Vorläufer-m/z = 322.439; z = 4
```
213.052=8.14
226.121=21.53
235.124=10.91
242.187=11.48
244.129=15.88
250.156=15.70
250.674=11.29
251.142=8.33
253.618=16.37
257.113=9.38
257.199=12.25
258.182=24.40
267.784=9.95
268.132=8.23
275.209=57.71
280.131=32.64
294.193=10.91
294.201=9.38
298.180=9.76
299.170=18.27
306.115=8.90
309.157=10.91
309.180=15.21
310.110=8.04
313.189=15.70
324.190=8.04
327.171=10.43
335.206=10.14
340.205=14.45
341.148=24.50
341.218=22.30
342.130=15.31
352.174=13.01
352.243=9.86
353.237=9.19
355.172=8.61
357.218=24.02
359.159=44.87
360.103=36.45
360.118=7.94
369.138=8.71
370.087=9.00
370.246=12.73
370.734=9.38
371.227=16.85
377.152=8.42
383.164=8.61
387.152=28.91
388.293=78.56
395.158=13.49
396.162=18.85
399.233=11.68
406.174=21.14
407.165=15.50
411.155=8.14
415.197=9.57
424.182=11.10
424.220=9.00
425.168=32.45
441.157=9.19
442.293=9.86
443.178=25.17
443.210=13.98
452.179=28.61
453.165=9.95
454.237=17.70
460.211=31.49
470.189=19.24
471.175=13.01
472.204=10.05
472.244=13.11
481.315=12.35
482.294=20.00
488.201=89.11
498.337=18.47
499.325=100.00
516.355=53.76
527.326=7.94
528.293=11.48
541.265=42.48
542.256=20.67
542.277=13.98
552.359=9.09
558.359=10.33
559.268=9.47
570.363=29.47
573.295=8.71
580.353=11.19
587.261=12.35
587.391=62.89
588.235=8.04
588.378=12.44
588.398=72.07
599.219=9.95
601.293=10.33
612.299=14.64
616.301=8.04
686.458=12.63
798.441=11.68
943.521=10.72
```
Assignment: LKDDEVAQLKK (very strong)
Modifications: none
Bonds covered: 8 of 10
Protein match: L-lactate dehydrogenase B chain (LDHB, P07195)
Organism: Homo sapiens
Order taken from the database: L1-K2
Annotation: 499.325 -> y(4)-NH3, 488.201 -> int. KDDE, 388.293 -> y(3), 587.391 -> y(5), 275.209 -> y(2), 516.355 -> y(4), 359.159 -> int. KDD, 570.363 -> y(5)-NH3, 258.182 -> y(2)-NH3, 357.218 -> b(3), 454.237 -> b(4)-H2O, 313.189 -> int. AQL, 472.244 -> b(4), 370.246 -> int. QLK, 686.458 -> y(6), 257.199 -> y(2)-H2O, 242.187 -> b(2), 601.293 -> b(5), 294.201 -> y(5)^2+, 573.295 -> a(5)

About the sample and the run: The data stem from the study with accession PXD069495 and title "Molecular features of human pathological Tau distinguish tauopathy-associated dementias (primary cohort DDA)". Organism: Homo sapiens. Conditions of this sample: material: cerebral cortex; clinical group: Alzheimer disease; extract: sarkosyl-insoluble fraction. Protease used: trypsin. Mass spectrometer used: timsTOF Pro.